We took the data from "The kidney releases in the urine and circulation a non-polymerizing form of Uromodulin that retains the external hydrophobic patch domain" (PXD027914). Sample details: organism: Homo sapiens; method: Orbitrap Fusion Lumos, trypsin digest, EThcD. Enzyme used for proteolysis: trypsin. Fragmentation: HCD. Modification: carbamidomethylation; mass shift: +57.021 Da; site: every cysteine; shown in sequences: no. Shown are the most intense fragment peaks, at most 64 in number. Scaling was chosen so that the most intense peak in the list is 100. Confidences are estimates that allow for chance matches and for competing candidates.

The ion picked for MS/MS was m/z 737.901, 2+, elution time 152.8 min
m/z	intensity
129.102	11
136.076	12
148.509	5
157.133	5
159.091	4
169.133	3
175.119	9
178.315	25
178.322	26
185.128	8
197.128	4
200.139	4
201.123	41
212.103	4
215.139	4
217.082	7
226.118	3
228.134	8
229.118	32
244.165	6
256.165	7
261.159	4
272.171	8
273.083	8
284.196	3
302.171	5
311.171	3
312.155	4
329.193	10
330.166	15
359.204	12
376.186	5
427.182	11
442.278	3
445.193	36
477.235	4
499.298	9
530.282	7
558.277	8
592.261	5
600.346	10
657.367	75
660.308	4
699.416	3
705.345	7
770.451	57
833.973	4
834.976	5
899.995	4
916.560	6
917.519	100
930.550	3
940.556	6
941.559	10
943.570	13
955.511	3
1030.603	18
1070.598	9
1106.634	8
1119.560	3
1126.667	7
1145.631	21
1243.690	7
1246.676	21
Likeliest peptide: DITDIFLGTGLGPR
Chance of being right: 0.99
Other contenders: none
PTMs: none
Elemental formula: C66H107N17O21
Calculated mass: 1473.7827 Da
Backbone bonds with an ion: 12 of 13
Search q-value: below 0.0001
Stretches of unproven order: D1-I2
Ions assigned: [(917.519, "y9"), (657.367, "y7"), (770.451, "y8"), (201.123, "a2"), (445.193, "b4"), (229.118, "b2"), (1246.676, "y12"), (1145.631, "y11"), (1030.603, "y10"), (330.166, "b3"), (427.182, "b4-18"), (329.193, "y3"), (600.346, "y6"), (499.298, "y5"), (175.119, "y1"), (272.171, "y2"), (558.277, "b5"), (228.134, "internal GLG"), (705.345, "b6"), (530.282, "a5"), (217.082, "internal TD"), (302.171, "a3"), (376.186, "internal DIF"), (215.139, "internal IT"), (312.155, "b3-18"), (197.128, "internal IT-18"), (261.159, "internal IF"), (477.235, "internal TDIF"), (442.278, "y4")]